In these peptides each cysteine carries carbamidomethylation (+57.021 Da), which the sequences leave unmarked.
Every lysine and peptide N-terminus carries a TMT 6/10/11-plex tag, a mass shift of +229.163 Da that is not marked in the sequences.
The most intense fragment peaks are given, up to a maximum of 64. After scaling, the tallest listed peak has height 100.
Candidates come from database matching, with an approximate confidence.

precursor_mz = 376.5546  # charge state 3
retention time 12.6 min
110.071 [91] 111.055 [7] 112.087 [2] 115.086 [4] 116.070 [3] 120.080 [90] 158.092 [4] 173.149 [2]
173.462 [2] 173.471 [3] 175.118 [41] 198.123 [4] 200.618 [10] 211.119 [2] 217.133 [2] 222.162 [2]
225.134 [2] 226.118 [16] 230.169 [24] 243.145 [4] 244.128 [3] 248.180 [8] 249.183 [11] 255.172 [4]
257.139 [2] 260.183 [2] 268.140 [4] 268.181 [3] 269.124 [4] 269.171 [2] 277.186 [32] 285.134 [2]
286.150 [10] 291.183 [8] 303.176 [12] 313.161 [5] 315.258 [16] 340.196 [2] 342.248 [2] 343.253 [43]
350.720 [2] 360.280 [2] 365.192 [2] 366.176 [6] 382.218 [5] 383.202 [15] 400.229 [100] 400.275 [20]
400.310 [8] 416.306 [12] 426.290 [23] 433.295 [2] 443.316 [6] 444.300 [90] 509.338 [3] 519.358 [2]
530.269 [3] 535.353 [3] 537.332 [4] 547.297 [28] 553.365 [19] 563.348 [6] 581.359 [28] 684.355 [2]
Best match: LTHFPQR
Confidence: almost certain
Close rivals: nothing close
Modified residues: only the fixed ones
Formula: C49[13C]4H83N14[15N]O12
Monoisotopic mass: 1126.6450 Da
Share of listed intensity explained: 80%
From protein: Dolichyl-diphosphooligosaccharide--protein glycosyltransferase subunit STT3 (CTHT_0009650, G0S0D7)
Protein positions: 113-119
Protein's organism: Chaetomium thermophilum
Measured neutral mass: 1126.642 Da
Peak labels:
175.12,y1
303.18,y2
400.23,y3
200.62,y3^2
547.30,y4
684.36,y5
343.25,b1
444.30,b2
581.36,b3
291.18,b3^2
158.09,y1-17
286.15,y2-17
382.22,y3-18
383.20,y3-17
530.27,y4-17
426.29,b2-18
563.35,b3-18
315.26,a1
416.31,a2
553.37,a3
198.12,int PQ-28
226.12,int PQ
257.14,int HF-28
285.13,int HF
110.07,Imm-H
112.09,Imm-R-17
120.08,Imm-F
230.17,cleaved tag

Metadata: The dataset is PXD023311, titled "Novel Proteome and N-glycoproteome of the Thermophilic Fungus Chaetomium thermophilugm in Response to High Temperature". Sample source (organism): Thermochaetoides thermophila. Proteolysis: trypsin. Peptides were fragmented with HCD and the spectra were recorded on Q Exactive Plus.